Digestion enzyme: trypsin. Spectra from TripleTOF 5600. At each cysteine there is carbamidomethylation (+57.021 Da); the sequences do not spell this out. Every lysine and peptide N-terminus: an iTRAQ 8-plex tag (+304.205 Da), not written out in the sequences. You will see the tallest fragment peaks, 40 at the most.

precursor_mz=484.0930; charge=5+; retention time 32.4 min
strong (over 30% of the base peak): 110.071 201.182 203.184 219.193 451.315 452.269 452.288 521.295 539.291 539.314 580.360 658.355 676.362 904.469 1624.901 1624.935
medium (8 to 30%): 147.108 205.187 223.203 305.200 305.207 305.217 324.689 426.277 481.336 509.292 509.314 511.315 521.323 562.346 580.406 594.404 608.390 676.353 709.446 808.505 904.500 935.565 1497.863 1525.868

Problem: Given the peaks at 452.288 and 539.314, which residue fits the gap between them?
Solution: Taking the difference yields 87.026, in agreement with serine (S), residue mass 87.032.

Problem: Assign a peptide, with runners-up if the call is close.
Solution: FSHLDLVGRPVVVLEK
Reliability: 0.99

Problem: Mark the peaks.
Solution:
| m/z | ion |
|---|---|
| 110.071 | H immonium |
| 539.314 | b2+ |
| 451.315 | y1+ |
| 521.295 | b2-H2O+ |
| 1624.935 | b12+ |
| 904.469 | b5+ |
| 580.360 | y2+ |
| 676.362 | b3+ |
| 452.288 | b1+ |
| 658.355 | b3-H2O+ |
| 509.292 | b6++ |
| 1525.868 | b11+ |
| 562.346 | y2-H2O+ |
| 305.207 | tag ion |
| 511.315 | a2+ |
| 426.277 | internal-LVGR |
| 1497.863 | a11+ |

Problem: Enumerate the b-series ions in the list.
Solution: b1, b2, b3, b5, b6, b11 and b12.

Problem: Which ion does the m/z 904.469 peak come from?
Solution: m/z 904.469: b5+, the first 5 residues (FSHLD), charge 1+.

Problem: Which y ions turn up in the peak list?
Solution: y1 and y2.

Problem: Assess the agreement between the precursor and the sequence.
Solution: The computed m/z is 484.0965; the error is therefore -7.3 ppm.